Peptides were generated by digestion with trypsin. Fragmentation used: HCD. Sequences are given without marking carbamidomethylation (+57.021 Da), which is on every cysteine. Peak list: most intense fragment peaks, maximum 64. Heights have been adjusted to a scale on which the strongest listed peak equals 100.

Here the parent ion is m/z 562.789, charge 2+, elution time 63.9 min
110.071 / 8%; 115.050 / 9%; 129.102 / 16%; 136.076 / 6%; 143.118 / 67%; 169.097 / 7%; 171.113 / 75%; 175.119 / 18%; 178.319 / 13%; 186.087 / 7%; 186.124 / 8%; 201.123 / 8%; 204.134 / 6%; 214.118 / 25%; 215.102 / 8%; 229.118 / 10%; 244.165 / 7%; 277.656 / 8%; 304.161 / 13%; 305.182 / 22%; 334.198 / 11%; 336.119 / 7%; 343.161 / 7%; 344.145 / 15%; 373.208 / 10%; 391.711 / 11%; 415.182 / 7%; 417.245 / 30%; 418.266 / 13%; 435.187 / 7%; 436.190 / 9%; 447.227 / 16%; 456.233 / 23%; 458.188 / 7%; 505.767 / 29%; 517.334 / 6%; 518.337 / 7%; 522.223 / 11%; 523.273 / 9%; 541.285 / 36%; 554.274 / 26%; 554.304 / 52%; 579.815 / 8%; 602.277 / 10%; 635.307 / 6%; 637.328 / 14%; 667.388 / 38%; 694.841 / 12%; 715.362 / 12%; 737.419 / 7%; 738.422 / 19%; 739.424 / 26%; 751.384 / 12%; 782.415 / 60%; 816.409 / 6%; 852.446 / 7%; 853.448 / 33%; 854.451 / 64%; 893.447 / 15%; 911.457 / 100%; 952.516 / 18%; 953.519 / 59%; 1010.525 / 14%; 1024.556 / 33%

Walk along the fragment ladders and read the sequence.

Precursor m/z 562.789, charge 2+, neutral mass 1123.563 Da.

y ladder from the C-terminus, baseline water + proton = 19.018:
y1 175.119: +156.101 = R
y2 304.161: +129.042 = E
y3 417.245: +113.084 = L/I
y4 554.304: +137.059 = H
y5 667.388: +113.084 = L/I
y6 782.415: +115.027 = D
y7 911.457: +129.042 = E
y8 1010.525: +99.068 = V
Beyond the last y ion, up to the whole peptide (MH+): 114.05 = maybe N, or G + G

b series, N-terminal end first, starting from the mass of a proton (1.007):
b(n) 115.050: +114.043 = maybe N, or G + G
b(n) 214.118: +99.068 = V
b(n) 343.161: +129.043 = E
b(n) 458.188: +115.027 = D

Combined: [114.043 Da]VEDLHLER. These steps give only the mass of each gap. Read L as L or I.

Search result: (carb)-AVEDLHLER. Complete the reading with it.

(carb)-A weighs 114.043, for the gap of 114.043.
Its calculated mass is 1123.562 Da, and the precursor gives 1123.563.

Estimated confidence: 85%
Assigned peaks:
* 110.071 = H immonium
* 115.050 = b1
* 175.119 = y1
* 186.124 = a2
* 201.123 = VE-28 internal
* 214.118 = b2
* 229.118 = VE internal
* 277.656 = y4^2
* 304.161 = y2
* 334.198 = y5^2
* 343.161 = b3
* 344.145 = VED internal
* 391.711 = y6^2
* 417.245 = y3
* 447.227 = y7-18^2
* 456.233 = y7^2
* 458.188 = b4
* 505.767 = y8^2
* 554.274 = prec-17^2
* 554.304 = y4
* 667.388 = y5
* 782.415 = y6
* 893.447 = y7-18
* 911.457 = y7
* 1010.525 = y8